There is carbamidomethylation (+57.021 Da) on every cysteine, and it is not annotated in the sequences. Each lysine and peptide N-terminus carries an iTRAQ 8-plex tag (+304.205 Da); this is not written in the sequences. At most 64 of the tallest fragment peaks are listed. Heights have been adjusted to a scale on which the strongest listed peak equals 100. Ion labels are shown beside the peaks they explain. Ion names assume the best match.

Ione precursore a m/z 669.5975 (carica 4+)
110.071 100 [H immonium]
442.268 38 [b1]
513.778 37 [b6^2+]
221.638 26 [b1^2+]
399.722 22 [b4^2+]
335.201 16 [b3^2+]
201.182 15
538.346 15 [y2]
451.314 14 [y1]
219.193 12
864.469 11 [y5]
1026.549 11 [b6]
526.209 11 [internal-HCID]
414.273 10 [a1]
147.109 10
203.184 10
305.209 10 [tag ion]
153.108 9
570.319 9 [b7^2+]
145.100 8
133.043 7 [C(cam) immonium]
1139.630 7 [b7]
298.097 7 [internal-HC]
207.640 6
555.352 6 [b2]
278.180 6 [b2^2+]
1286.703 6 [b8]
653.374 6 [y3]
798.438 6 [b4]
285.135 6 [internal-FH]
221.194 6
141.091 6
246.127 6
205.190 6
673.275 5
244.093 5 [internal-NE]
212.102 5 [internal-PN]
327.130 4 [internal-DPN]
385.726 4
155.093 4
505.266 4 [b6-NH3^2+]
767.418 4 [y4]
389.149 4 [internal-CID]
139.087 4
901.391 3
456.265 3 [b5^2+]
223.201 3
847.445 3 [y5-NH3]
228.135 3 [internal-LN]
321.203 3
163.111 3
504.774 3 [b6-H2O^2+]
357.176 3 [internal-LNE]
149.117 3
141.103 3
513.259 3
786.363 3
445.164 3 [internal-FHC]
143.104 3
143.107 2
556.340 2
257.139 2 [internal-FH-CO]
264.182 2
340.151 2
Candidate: HLNEIDLFHCIDPNDSK
Conf.: 0.99
Modified residues: only the fixed ones | Formula: C103[13C]14H183N31[15N]2O36S | Calculated mass: 2674.3635 Da | Error: -1.0 ppm | Intensity explained: 75% | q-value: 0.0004 | Precursor neutral mass: 2674.361 Da | Residues the ladder does not order: H9-D12

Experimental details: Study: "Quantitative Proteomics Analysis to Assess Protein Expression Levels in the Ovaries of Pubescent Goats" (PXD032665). The sample material stems from Capra hircus. Sample conditions: strain: Anhui white goat; material: ovary; itraq mix: prepubertal and pubertal ovaries. The proteins underwent trypsin digestion. The instrument used was Q Exactive HF.